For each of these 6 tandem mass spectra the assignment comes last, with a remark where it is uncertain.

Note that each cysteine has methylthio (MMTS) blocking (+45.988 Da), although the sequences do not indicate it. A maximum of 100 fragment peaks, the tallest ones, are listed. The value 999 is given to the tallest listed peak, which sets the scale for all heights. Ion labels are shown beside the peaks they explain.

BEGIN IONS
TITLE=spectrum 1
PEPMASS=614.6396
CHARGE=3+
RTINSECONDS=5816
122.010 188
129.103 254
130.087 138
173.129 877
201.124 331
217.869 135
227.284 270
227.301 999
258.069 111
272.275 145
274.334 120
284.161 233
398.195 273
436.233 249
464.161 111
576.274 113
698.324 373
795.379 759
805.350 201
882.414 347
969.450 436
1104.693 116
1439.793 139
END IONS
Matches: no reliable match

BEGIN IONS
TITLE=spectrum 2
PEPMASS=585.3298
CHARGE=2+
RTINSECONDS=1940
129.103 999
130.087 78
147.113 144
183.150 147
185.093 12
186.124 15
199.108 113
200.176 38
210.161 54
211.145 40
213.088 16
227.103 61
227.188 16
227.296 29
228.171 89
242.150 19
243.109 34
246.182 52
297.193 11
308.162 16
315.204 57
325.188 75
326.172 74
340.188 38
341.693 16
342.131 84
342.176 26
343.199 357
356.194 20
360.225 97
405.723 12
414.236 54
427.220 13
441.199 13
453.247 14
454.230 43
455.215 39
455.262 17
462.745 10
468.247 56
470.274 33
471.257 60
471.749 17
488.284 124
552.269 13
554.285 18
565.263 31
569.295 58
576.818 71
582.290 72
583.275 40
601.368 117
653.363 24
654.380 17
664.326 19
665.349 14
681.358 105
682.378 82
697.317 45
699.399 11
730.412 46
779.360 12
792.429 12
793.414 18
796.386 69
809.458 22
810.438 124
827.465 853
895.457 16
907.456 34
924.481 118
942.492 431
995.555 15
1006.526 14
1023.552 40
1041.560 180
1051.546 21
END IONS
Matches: unknown

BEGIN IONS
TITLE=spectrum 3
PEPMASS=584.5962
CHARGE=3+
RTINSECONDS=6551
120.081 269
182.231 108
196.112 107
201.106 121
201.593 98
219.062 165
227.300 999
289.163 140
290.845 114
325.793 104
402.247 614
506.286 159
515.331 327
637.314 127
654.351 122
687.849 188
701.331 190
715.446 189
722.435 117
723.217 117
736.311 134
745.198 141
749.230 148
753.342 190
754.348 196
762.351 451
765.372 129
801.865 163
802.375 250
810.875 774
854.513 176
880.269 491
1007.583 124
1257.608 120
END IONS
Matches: unidentified

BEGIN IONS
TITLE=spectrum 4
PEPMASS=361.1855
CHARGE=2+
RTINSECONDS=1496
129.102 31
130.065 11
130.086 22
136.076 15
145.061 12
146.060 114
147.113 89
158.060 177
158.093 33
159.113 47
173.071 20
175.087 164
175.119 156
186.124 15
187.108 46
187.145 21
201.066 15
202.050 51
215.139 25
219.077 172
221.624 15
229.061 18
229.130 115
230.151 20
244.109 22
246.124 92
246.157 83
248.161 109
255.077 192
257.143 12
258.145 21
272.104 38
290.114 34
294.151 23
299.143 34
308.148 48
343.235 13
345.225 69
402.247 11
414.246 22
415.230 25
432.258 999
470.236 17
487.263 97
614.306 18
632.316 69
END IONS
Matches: no reliable match

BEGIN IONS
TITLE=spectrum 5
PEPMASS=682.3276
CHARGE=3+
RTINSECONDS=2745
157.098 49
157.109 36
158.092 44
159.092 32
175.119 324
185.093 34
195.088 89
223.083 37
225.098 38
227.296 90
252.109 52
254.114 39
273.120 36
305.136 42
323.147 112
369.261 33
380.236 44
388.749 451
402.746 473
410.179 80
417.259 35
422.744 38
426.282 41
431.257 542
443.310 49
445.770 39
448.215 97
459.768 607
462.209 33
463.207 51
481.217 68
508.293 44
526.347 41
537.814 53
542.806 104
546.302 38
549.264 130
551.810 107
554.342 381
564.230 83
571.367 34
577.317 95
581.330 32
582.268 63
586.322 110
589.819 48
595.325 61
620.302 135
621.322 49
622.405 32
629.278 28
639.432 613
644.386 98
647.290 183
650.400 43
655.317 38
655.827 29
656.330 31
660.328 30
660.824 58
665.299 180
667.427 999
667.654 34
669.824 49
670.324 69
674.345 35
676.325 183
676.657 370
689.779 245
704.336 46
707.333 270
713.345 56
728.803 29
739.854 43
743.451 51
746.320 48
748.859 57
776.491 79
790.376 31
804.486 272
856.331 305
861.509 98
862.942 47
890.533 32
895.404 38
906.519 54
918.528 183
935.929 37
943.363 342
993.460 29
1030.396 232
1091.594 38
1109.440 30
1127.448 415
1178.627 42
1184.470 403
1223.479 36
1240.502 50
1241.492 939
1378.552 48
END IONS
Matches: unassigned

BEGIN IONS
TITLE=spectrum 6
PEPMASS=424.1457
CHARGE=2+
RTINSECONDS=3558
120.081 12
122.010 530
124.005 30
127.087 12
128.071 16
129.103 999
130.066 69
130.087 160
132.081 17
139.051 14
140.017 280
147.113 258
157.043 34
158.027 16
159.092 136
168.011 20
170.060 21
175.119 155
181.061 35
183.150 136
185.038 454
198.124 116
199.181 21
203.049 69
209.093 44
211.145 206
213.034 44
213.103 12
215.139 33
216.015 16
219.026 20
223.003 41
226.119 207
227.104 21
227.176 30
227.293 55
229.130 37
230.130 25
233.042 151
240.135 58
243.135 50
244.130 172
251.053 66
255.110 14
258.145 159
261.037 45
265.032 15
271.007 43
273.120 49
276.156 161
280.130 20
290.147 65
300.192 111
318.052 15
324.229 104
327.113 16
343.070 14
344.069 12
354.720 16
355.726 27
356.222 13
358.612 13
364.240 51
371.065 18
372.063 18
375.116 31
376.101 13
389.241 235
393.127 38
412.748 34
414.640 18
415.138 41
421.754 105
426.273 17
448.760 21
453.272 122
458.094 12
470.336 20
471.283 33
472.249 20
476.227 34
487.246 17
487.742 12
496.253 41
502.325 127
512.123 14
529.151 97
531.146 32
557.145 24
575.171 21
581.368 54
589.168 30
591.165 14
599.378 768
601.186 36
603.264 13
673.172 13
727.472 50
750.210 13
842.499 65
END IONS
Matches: no confident match

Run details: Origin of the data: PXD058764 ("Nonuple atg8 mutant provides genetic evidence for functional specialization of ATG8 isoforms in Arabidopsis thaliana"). Species: Arabidopsis thaliana. The sample: strain: Col-0; material: seedlings, 7-day-old; extract: streptavidin pull-down of biotinylated proteins, on-bead trypsin digest. Enzyme used for proteolysis: trypsin. Which instrument and fragmentation? Orbitrap Exploris 480 and HCD.